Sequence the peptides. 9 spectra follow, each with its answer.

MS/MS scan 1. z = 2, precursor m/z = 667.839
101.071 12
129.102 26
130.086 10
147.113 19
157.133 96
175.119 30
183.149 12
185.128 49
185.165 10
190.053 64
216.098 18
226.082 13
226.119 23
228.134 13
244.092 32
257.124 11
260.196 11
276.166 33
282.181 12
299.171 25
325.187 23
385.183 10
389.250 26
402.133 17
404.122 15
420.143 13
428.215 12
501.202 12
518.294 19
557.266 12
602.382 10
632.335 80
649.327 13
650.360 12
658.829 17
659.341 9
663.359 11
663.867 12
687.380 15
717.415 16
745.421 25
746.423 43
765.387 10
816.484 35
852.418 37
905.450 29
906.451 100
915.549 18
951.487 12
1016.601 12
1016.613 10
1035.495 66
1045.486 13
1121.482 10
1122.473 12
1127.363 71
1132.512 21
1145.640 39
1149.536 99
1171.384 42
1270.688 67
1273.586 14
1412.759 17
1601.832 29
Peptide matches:
1. [+42.0106]-M[+15.9949]ETVVDKDVLK | good, 90%
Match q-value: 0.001
Annotation: 147.113 y(1)+ +K, 260.196 y(2)+ +L, 602.382 y(5)+ +KDV, 717.415 y(6)+ +D, 816.484 y(7)+ +V, 915.549 y(8)+ +V, 1016.601 y(9)+ +T, 1145.640 y(10)+ +E, 190.053 b(1)+ +[+42.0106]-M[+15.9949], 420.143 b(3)+ +ET, 129.102 y(1)-H2O+, 130.086 y(1)-NH3+, 402.133 b(3)-H2O+, 501.202 b(4)-H2O+, 659.341 prec-NH3++

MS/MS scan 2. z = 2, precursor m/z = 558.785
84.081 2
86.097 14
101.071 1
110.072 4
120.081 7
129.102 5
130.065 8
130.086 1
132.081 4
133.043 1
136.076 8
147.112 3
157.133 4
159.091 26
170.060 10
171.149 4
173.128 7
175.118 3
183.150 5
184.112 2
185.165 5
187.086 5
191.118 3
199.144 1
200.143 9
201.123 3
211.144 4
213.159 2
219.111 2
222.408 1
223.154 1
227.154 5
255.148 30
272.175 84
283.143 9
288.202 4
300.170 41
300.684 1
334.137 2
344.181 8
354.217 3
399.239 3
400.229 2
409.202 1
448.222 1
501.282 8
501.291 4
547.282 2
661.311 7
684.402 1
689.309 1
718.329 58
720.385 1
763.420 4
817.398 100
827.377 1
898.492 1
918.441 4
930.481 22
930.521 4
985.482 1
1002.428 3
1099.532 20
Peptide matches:
1. WLVGC[+57.0215]TQPR | firm, 99%
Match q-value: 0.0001
Annotation: 175.118 y(1)+ +R, 272.175 y(2)+ +P, 400.229 y(3)+ +Q, 501.282 y(4)+ +T, 661.311 y(5)+ +C[+57.0215], 718.329 y(6)+ +G, 817.398 y(7)+ +V, 409.202 y(7)++, 930.481 y(8)+ +L, 300.170 b(2)+ +WL, 399.239 b(3)+ +V, 255.148 y(2)-NH3+, 827.377 b(7)-H2O+, 185.165 int. LV-CO, 213.159 int. LV, 86.097 imm(L/I), 101.071 imm(Q), 133.043 imm(C(cam)), 159.091 imm(W)

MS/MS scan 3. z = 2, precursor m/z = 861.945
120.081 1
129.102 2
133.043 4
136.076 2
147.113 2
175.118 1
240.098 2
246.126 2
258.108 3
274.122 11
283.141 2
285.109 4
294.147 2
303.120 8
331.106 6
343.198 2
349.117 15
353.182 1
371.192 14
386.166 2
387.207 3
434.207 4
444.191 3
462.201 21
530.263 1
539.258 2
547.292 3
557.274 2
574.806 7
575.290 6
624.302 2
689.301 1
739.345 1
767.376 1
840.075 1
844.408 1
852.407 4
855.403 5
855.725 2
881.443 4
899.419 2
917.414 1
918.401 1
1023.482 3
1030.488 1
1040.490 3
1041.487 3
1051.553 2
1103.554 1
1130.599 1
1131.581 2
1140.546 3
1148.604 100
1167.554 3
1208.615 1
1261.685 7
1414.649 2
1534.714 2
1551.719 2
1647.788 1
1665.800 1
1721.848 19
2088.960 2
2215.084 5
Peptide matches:
1. STC[+57.0215]LIPGINTASFVSR | good, 90%
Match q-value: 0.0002
Annotation: 175.118 y(1)+ +R, 881.443 y(8)+, 1051.553 y(10)+ +GI, 1148.604 y(11)+ +P, 574.806 y(11)++, 1261.685 y(12)+ +I, 349.117 b(3)+ +STC[+57.0215], 462.201 b(4)+ +L, 575.290 b(5)+ +I, 1130.599 y(11)-H2O+, 1131.581 y(11)-NH3+, 331.106 b(3)-H2O+, 444.191 b(4)-H2O+, 557.274 b(5)-H2O+, 434.207 a(4)+, 547.292 a(5)+, 246.126 int. C[+57.0215]L-CO, 274.122 int. C[+57.0215]L, 387.207 int. C[+57.0215]LI, 120.081 imm(F), 133.043 imm(C(cam))

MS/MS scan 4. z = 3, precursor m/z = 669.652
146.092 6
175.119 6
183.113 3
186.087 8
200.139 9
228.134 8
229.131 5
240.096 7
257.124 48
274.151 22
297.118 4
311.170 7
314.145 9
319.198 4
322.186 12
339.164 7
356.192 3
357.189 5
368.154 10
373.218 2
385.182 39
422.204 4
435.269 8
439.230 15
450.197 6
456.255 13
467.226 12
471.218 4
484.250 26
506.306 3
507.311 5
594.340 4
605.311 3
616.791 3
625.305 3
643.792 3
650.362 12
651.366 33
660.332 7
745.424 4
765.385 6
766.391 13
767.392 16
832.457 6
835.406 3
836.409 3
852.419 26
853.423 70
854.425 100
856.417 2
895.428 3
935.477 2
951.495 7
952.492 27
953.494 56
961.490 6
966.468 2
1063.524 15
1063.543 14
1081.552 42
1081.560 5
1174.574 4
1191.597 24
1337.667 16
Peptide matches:
1. NLNELC[+57.0215]SSQESGNAAIATK | good, 90%
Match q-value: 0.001
Annotation: 319.198 y(3)+ +ATK, 745.424 y(8)+, 373.218 y(8)++, 832.457 y(9)+ +S, 961.490 y(10)+ +E, 228.134 b(2)+ +NL, 471.218 b(4)+ +NE, 200.139 a(2)+

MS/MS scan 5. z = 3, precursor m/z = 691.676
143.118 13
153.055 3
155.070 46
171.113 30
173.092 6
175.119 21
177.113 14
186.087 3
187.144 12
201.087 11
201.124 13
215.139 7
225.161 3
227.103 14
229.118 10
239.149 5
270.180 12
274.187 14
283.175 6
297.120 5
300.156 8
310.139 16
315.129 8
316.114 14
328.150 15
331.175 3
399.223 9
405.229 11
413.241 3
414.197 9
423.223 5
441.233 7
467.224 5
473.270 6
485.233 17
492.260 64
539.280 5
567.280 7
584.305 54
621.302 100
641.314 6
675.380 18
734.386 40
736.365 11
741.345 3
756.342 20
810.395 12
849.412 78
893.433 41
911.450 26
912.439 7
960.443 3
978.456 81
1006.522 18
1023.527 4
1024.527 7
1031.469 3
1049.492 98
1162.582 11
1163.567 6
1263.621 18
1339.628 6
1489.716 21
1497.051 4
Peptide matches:
1. VAVEGQPETIAEDIESMVR | firm, 99%
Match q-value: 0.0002
Annotation: 175.119 y(1)+ +R, 274.187 y(2)+ +V, 405.229 y(3)+ +M, 492.260 y(4)+ +S, 621.302 y(5)+ +E, 734.386 y(6)+ +I, 849.412 y(7)+ +D, 978.456 y(8)+ +E, 1049.492 y(9)+ +A, 1162.582 y(10)+ +I, 1263.621 y(11)+ +T, 1489.716 y(13)+ +PE, 171.113 b(2)+ +VA, 270.180 b(3)+ +V, 399.223 b(4)+ +E, 584.305 b(6)+ +GQ, 810.395 b(8)+ +PE, 911.450 b(9)+ +T, 1024.527 b(10)+ +I, 1339.628 b(13)+ +AED, 960.443 y(8)-H2O+, 736.365 y(13)-H2O++, 567.280 b(6)-NH3+, 893.433 b(9)-H2O+, 1006.522 b(10)-H2O+, 143.118 a(2)+, 173.092 int. AE-CO, 186.087 int. GQ, 187.144 int. TI-CO, 201.087 int. AE, 201.124 int. VE-CO, 215.139 int. TI, 227.103 int. PE, 229.118 int. VE, 297.120 int. EGQ-H2O, 300.156 int. AVE, 310.139 int. PET-H2O, 315.129 int. EGQ, 316.114 int. AED, 328.150 int. PET, 414.197 int. VEGQ, 441.233 int. PETI, 641.314 int. PETIAE

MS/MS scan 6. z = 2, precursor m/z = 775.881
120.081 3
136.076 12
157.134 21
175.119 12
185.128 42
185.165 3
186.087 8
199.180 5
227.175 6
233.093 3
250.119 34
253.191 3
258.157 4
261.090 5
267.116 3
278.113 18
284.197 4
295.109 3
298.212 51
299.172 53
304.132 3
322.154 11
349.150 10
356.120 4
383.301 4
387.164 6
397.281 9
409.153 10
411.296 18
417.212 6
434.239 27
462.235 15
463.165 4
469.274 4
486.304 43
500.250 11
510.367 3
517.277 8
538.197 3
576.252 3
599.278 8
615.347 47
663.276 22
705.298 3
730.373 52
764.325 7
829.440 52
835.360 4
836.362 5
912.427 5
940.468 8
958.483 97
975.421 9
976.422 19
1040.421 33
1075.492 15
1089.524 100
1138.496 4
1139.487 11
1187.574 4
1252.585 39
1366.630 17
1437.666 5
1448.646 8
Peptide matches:
1. LANYMEVDEPTLR | firm, 99%
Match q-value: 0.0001
Annotation: 175.119 y(1)+ +R, 486.304 y(4)+ +PTL, 615.347 y(5)+ +E, 730.373 y(6)+ +D, 829.440 y(7)+ +V, 958.483 y(8)+ +E, 1089.524 y(9)+ +M, 1252.585 y(10)+ +Y, 1366.630 y(11)+ +N, 1437.666 y(12)+ +A, 185.128 b(2)+ +LA, 299.172 b(3)+ +N, 462.235 b(4)+ +Y, 469.274 y(4)-NH3+, 940.468 y(8)-H2O+, 576.252 b(5)-NH3+, 705.298 b(6)-NH3+, 157.134 a(2)+, 434.239 a(4)+, 186.087 int. AN, 250.119 int. NY-CO, 261.090 int. ME, 267.116 int. YM-CO, 278.113 int. NY, 295.109 int. YM, 349.150 int. ANY, 409.153 int. NYM, 538.197 int. NYME, 136.076 imm(Y)

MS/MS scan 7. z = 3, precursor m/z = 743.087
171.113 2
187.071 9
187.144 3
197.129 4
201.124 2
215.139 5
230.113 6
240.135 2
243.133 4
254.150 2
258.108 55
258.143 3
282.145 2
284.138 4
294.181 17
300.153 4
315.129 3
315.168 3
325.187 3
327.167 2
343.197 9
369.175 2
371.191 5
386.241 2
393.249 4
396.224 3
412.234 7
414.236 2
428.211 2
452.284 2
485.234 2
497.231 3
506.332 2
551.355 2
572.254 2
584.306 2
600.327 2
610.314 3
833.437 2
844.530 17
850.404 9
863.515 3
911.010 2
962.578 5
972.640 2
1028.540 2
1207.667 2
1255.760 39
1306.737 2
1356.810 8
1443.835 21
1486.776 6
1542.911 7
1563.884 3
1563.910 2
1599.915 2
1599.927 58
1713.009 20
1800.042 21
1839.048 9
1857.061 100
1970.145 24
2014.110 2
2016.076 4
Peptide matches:
1. AGEIGSIGVSTPWKPIQLVFK | firm, 99%
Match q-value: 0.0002
Annotation: 294.181 y(2)+ +FK, 393.249 y(3)+ +V, 197.129 y(3)++, 506.332 y(4)+ +L, 844.530 y(7)+ +PIQ, 1255.760 y(10)+ +PWK, 1356.810 y(11)+ +T, 1443.835 y(12)+ +S, 1542.911 y(13)+ +V, 1599.927 y(14)+ +G, 1713.009 y(15)+ +I, 1800.042 y(16)+ +S, 1857.061 y(17)+ +G, 1970.145 y(18)+ +I, 258.108 b(3)+ +AGE, 371.191 b(4)+ +I, 428.211 b(5)+ +G, 1839.048 y(17)-H2O+, 497.231 b(6)-H2O+, 610.314 b(7)-H2O+, 230.113 a(3)+, 343.197 a(4)+, 171.113 int. IG, 187.071 int. GE, 201.124 int. SI, 215.139 int. EI-CO, 240.135 int. IGS-H2O, 243.133 int. EI, 258.143 int. IGS, 282.145 int. GEI-H2O, 284.138 int. PW, 300.153 int. GEI, 315.168 int. GSIG, 412.234 int. PWK, 452.284 int. PIQL, 551.355 int. PIQLV

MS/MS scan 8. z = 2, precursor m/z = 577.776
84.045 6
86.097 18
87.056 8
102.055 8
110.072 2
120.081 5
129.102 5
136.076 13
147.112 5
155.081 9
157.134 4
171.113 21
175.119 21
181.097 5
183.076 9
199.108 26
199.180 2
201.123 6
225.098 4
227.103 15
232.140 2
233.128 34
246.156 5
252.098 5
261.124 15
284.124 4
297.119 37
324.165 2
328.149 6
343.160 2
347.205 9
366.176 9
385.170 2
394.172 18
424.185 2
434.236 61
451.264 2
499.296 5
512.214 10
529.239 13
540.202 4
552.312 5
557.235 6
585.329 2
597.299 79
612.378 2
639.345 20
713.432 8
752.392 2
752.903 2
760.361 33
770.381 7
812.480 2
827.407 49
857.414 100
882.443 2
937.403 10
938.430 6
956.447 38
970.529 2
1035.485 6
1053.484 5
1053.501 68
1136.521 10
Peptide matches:
1. TPEGMSTYLR | firm, 99%
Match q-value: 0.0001
Annotation: 175.119 y(1)+ +R, 451.264 y(3)+ +YL, 552.312 y(4)+ +T, 639.345 y(5)+ +S, 770.381 y(6)+ +M, 827.407 y(7)+ +G, 956.447 y(8)+ +E, 1053.501 y(9)+ +P, 199.108 b(2)+ +TP, 328.149 b(3)+ +E, 385.170 b(4)+ +G, 434.236 y(3)-NH3+, 938.430 y(8)-H2O+, 1035.485 y(9)-H2O+, 181.097 b(2)-H2O+, 171.113 a(2)+, 227.103 int. PE, 284.124 int. PEG, 84.045 imm(E-H2O), 86.097 imm(L/I), 102.055 imm(E), 136.076 imm(Y)

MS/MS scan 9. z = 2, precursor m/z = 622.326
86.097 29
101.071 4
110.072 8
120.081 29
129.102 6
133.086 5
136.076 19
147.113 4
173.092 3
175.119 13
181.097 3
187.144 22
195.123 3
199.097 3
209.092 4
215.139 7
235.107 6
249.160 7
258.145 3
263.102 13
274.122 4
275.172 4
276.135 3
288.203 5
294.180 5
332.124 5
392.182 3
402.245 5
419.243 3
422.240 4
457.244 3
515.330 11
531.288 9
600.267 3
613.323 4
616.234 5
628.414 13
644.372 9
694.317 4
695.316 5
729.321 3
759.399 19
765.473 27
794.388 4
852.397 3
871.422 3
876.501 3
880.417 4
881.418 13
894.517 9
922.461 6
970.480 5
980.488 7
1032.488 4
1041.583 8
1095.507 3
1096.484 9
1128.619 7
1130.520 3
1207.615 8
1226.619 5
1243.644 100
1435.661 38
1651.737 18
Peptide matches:
1. DSFEHLINLR | firm, 99%
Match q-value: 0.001
Annotation: 175.119 y(1)+ +R, 288.203 y(2)+ +L, 402.245 y(3)+ +N, 515.330 y(4)+ +I, 628.414 y(5)+ +L, 765.473 y(6)+ +H, 894.517 y(7)+ +E, 1041.583 y(8)+ +F, 1128.619 y(9)+ +S, 616.234 b(5)+, 729.321 b(6)+ +L, 876.501 y(7)-H2O+, 332.124 b(3)-H2O+, 613.323 prec-H2O++, 1243.644 prec+, 86.097 imm(L/I), 110.072 imm(H), 120.081 imm(F)

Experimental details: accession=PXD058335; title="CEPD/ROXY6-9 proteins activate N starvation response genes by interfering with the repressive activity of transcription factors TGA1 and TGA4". The specimen is from Arabidopsis thaliana. Protease for the digest: trypsin. The spectra were recorded on Q Exactive HF. Note that fragments of known charge are reported as if singly charged.